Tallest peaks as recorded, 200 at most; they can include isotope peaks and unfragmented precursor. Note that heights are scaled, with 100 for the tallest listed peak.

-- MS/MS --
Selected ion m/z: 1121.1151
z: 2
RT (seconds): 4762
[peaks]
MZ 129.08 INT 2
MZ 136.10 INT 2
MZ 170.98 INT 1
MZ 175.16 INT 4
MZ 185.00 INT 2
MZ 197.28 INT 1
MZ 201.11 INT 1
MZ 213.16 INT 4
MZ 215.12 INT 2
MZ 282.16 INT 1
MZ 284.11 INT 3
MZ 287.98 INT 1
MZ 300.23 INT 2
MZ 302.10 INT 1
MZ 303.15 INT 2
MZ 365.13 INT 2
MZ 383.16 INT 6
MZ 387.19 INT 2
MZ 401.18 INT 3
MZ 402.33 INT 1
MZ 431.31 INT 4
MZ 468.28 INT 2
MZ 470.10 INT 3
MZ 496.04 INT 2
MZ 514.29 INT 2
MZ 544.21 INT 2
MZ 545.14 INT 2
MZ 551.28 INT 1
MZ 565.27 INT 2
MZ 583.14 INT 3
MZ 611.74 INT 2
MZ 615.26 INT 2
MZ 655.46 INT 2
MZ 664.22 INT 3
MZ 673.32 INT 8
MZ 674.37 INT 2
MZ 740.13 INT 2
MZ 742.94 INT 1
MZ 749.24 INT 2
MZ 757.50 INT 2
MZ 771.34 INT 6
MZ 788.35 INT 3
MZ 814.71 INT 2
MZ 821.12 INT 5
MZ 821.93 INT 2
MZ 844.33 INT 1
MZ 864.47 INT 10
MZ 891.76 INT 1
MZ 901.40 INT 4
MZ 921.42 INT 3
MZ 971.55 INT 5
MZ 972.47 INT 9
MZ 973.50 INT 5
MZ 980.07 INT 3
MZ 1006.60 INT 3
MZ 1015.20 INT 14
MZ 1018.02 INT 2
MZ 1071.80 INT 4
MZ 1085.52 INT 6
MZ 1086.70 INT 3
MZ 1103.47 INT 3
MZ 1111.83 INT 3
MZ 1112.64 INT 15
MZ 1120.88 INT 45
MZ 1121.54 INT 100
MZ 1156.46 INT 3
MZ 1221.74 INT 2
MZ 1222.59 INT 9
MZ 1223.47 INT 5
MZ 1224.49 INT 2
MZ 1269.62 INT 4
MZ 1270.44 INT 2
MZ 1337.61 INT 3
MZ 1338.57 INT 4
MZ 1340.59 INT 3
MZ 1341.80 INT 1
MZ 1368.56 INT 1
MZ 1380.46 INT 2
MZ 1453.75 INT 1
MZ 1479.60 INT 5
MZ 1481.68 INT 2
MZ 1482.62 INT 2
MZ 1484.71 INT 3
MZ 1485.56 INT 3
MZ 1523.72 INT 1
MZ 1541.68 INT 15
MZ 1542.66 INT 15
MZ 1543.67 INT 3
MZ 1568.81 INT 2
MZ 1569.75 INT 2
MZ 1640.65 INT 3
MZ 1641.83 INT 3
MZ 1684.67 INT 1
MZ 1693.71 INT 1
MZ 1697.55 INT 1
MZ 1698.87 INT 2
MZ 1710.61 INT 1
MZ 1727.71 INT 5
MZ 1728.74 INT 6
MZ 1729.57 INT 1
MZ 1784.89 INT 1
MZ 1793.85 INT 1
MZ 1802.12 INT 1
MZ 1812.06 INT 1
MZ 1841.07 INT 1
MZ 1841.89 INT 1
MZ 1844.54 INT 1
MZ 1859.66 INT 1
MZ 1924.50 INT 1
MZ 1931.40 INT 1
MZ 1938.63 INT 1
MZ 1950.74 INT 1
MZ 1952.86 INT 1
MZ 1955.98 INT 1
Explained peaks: 175.16 (y1 +R) | 303.15 (y2 +Q) | 431.31 (y3 +K) | 544.21 (y4 +I) | 673.32 (y5 +E) | 788.35 (y6 +D) | 901.40 (y7 +L) | 972.47 (y8 +A) | 1085.52 (y9 +L) | 1222.59 (y10 +H) | 611.74 (y10²⁺) | 1337.61 (y11 +D) | 1484.71 (y12 +F) | 742.94 (y12²⁺) | 1541.68 (y13 +G) | 1640.65 (y14 +V) | 821.12 (y14²⁺) | 1727.71 (y15 +S) | 864.47 (y15²⁺) | 1841.07 (y16 +L) | 971.55 (y17²⁺ +T) | 1015.20 (y18²⁺ +S) | 1071.80 (y19²⁺ +I) | 213.16 (b2 +VI) | 300.23 (b3 +S) | 401.18 (b4 +T) | 514.29 (b5 +L) | 757.50 (b8 +SVG) | 1156.46 (b11 +FDH) | 1269.62 (b12 +L) | 1340.59 (b13 +A) | 1453.75 (b14 +L) | 1568.81 (b15 +D) | 1523.72 (y13-H2O) | 282.16 (b3-H2O) | 383.16 (b4-H2O) | 1793.85 (b17-NH3) | 185.00 (a2) | 674.37 (y5 isotope) | 973.50 (y8 isotope) | 1086.70 (y9 isotope) | 1223.47 (y10 isotope) | 1270.44 (b12 isotope) | 1485.56 (y12 isotope) | 1542.66 (y13 isotope) | 1569.75 (b15 isotope) | 1641.83 (y14 isotope) | 1728.74 (y15 isotope) | 1841.89 (y16 isotope)
Possible identities:
#1 VISTLSVGFDHLALDEIKQR - 0.99
Modifications: none | Formula: C100H165N27O31 | Precursor mass error: -0.4 ppm | Backbone bonds with an ion: 19 of 19 | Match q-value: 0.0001 | Observed mass: 2240.216 Da | Stretches of unproven order: none

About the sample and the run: The biological material was derived from Xenopus laevis. The study asks why the histone variant H3.3, and in particular its serine 31, is required for Xenopus gastrulation. Biotinylated H3.3 N-terminal tail peptides (wild type, S31A, phospho-mimic S31D) were used as baits in pull-downs from interphase or mitotic Xenopus egg extracts to identify proteins attracted or repelled by the S31 change. Sample details: material: egg extract; extract: biotinylated H3.3 N-terminal tail peptide pull-down, streptavidin beads. The protease used was trypsin. Data were collected with HCD fragmentation on Orbitrap Fusion. Fragment m/z values are accurate only to about 0.5.